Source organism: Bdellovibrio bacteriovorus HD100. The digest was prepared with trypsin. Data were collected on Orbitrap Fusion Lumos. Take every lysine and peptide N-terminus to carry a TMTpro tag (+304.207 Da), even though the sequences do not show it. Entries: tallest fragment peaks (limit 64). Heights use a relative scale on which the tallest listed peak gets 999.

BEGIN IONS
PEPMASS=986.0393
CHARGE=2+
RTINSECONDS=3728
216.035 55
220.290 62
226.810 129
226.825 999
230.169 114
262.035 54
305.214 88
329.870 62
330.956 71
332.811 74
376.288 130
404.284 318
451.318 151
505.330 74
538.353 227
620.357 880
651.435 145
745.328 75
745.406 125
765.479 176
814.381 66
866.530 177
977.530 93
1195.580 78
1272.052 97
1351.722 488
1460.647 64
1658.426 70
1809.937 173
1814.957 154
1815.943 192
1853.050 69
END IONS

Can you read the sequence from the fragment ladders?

Precursor (2+) at m/z 986.0393: neutral mass 1970.064 Da.

y series, C-terminal end first, starting from the mass of water plus a proton (19.018):
y1 451.318: +432.300 = K(+304.21)
y2 538.353: +87.035 = S
y3 651.435: +113.082 = L/I
y4 765.479: +114.044 = N
y5 866.530: +101.051 = T
y? 1351.722: +485.192 = a stretch that the mass alone does not identify
Delta (MH+ - last y): 619.35 = a stretch that the mass alone does not identify

b fragments, read from the N-terminus, starting with one proton (1.007):
b1 404.284: +403.277 = V with the terminal +304.21
b2 505.330: +101.046 = T
b3 620.357: +115.027 = D

These steps get as far as VTD<485.192>TNLSK, leaving the gaps open. L is written for L/I.

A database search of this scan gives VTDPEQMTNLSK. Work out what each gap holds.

PEQM weighs 485.194, for the gap of 485.192.
Whole peptide: calculated 1970.064 Da, measured 1970.064.

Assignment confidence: confident
Annotation: 305.214 -> intact tag | 376.288 -> a1 | 404.284 -> b1 | 451.318 -> y1 | 505.330 -> b2 | 538.353 -> y2 | 620.357 -> b3 | 651.435 -> y3 | 765.479 -> y4 | 866.530 -> y5 | 977.530 -> precursor-NH3++ | 1351.722 -> y9